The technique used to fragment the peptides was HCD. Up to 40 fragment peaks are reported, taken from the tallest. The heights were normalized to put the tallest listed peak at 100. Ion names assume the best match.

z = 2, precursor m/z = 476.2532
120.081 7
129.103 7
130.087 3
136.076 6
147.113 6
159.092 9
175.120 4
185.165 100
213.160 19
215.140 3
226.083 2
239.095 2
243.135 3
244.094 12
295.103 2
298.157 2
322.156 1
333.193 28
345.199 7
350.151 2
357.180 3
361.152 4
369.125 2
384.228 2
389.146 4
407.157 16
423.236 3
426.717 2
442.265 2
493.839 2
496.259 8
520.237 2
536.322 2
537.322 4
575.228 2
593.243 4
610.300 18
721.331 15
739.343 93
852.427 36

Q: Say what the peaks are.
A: [(147.113, "y1"), (333.193, "y2"), (496.259, "y3"), (610.300, "y4"), (739.343, "y5"), (852.427, "y6"), (426.717, "y6++"), (213.160, "b2"), (129.103, "y1-H2O"), (130.087, "y1-NH3"), (721.331, "y5-H2O"), (185.165, "a2"), (215.140, "internal-IE-CO"), (226.083, "internal-EN-H2O"), (243.135, "internal-IE"), (244.094, "internal-EN"), (322.156, "internal-YW-CO"), (350.151, "internal-YW"), (357.180, "internal-IEN"), (389.146, "internal-ENY-H2O"), (407.157, "internal-ENY"), (136.076, "imm(Y)"), (159.092, "imm(W)")]

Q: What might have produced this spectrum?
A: VIENYWK, probability 99%

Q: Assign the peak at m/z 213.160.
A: The peak at m/z 213.160 comes from b2, that is, the first 2 residues (VI), charge 1+.

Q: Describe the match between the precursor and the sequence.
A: Computed m/z 476.2504, giving +6.0 ppm error.

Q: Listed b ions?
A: b2.

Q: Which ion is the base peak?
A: The peak at m/z 185.165 is the ion a2, which here means the first 2 residues (VI), charge 1+, minus CO.